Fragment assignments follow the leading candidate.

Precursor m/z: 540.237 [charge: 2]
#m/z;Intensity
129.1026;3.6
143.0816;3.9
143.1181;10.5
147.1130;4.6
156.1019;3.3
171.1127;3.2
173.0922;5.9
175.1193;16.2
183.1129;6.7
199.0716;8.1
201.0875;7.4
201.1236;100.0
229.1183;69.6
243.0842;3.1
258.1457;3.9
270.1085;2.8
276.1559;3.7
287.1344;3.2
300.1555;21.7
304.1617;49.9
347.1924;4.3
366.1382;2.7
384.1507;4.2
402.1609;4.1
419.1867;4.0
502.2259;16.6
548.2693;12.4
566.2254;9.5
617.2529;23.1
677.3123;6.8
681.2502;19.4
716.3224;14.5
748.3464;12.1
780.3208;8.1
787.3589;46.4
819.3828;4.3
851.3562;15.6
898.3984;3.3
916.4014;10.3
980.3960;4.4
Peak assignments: {"201.12": "a2", "229.12": "b2", "304.16": "y2", "787.36": "y7-CH4SO", "617.25": "y5-CH4SO", "300.16": "b3", "681.25": "y5", "502.23": "y4-CH4SO", "175.12": "y1", "851.36": "y7", "716.32": "y6-CH4SO", "143.12": "int. AV-CO", "916.40": "y8-CH4SO", "566.23": "y4", "780.32": "y6", "201.09": "int. EA", "173.09": "int. EA-CO", "980.40": "y8", "402.16": "y3-NH3", "419.19": "y3", "171.11": "int. AV", "287.13": "y2-NH3"}
Possible peptides:
* VEAVN(deam)M(ox)DER - 0.99
Modified residues: deamidation on N5 and oxidation on M6
Theoretical neutral mass: 1078.4601 Da
Explained intensity: 83%
Cleavages seen: 8 of 8
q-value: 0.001
Observed mass: 1078.459 Da

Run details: Digested with trypsin. Acquisition: HCD on Q Exactive HF.